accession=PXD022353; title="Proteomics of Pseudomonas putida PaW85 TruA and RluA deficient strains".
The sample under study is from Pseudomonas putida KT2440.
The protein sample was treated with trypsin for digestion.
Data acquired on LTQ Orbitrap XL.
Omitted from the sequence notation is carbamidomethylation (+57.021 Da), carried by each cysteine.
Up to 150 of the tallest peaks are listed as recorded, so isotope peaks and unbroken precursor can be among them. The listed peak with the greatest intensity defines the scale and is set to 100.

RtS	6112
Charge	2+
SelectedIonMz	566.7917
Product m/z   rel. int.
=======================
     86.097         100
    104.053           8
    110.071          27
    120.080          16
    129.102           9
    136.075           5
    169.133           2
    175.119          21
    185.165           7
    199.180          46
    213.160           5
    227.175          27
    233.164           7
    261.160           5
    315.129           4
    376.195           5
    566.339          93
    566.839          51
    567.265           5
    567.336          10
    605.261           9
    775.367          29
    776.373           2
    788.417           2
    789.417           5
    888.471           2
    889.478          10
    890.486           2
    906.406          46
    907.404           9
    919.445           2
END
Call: ILMGLNDSNR (prob. 0.99)
PTMs: none; Formula: C46H81N15O16S; Calculated monoisotopic mass: 1131.5706 Da; Share of listed intensity explained: 53%; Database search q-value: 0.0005; Source protein: Anti-anti-sigma factor (PP_2166, Q88KX3); Organism: Pseudomonas putida; Stretches of unproven order: G4-L5, N6-D7, S8-N9
Fragment matches: L/I immonium at 86.10; M immonium at 104.05; y1 at 175.12; a2 at 199.18; b2 at 227.18; y3 at 376.20; y5 at 605.26; y7 at 775.37; y7 M+1 at 776.37; y8 at 906.41; y8 M+1 at 907.40